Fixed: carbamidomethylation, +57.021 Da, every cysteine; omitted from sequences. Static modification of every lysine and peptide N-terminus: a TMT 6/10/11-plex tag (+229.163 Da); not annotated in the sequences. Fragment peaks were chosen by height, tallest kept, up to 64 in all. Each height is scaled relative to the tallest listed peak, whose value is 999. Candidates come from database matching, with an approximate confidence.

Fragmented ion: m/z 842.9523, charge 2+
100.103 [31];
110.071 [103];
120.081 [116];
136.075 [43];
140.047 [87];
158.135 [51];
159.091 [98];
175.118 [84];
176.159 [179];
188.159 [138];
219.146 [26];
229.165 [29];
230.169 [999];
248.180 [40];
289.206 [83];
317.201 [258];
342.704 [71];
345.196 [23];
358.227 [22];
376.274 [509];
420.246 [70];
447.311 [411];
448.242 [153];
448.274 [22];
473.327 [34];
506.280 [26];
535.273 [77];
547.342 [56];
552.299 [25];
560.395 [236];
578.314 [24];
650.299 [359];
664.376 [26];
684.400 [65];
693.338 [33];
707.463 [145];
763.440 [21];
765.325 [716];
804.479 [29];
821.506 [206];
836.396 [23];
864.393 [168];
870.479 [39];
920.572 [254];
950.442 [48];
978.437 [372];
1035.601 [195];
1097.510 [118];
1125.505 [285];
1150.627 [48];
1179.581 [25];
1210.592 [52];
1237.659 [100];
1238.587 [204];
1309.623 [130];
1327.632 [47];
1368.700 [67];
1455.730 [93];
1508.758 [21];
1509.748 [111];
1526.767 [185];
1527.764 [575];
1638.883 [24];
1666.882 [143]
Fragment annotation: 376.274: y1+ +K; 447.311: y2+ +A; 560.395: y3+ +L; 707.463: y4+ +F; 821.506: y5+ +N; 920.572: y6+ +V; 1035.601: y7+ +D; 1150.627: y8+ +D; 1237.659: y9+ +S; 1368.700: y10+ +M; 317.201: b1+ +S; 448.242: b2+ +M; 535.273: b3+ +S; 650.299: b4+ +D; 765.325: b5+ +D; 864.393: b6+ +V; 978.437: b7+ +N; 1125.505: b8+ +F; 1238.587: b9+ +L; 1309.623: b10+ +A; 804.479: y5-NH3+; 289.206: a1+; 420.246: a2+; 836.396: a6+; 950.442: a7+; 1097.510: a8+; 1210.592: a9+; 120.081: imm F; 230.169: cleaved tag
Possible identities:
* SMSDDVNFLAK (confidence 0.99)
Chemical formula: C68[13C]8H123N15[15N]2O23S; Error: -0.4 ppm; Explained intensity: 71%; Backbone bonds with an ion: 10 of 10; Neutral mass: 1683.890 Da

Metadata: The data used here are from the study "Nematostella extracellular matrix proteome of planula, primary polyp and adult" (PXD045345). The sample comes from Nematostella vectensis. Sample conditions: material: decellularized mesoglea (extracellular matrix). Proteins were cut into peptides with trypsin. For these measurements the instrument was Q Exactive.